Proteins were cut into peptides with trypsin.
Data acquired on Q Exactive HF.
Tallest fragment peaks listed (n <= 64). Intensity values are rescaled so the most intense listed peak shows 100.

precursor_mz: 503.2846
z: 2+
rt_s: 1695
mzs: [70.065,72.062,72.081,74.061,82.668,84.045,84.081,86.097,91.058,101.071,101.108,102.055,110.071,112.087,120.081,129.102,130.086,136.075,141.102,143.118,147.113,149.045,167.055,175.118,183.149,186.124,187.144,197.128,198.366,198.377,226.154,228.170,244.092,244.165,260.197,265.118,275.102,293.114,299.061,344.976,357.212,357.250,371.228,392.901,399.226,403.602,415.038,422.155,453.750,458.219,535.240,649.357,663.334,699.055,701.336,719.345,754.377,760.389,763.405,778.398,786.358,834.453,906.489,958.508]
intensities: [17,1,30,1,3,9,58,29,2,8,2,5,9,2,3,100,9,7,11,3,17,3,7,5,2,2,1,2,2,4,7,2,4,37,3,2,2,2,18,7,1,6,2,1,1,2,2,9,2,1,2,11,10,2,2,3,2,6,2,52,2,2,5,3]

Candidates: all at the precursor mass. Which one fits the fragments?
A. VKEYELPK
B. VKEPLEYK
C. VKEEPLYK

A
How many b and y ions does each candidate match? 9 for A, 7 for B and 7 for C.

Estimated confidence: 99%
Marked peaks:
147.113: y1+ +K
244.165: y2+ +P
357.250: y3+ +L
649.357: y5+ +YE
778.398: y6+ +E
906.489: y7+ +K
453.750: y7++
228.170: b2+ +VK
357.212: b3+ +E
129.102: y1-H2O+
130.086: y1-NH3+
226.154: y2-H2O+
760.389: y6-H2O+
265.118: internal EY-CO
275.102: internal EY-H2O
293.114: internal EY
422.155: internal EYE
535.240: internal EYEL
70.065: imm(P)
72.081: imm(V)
84.045: imm(E-H2O)
84.081: imm(K-NH3)
86.097: imm(L/I)
101.108: imm(K)
102.055: imm(E)
136.075: imm(Y)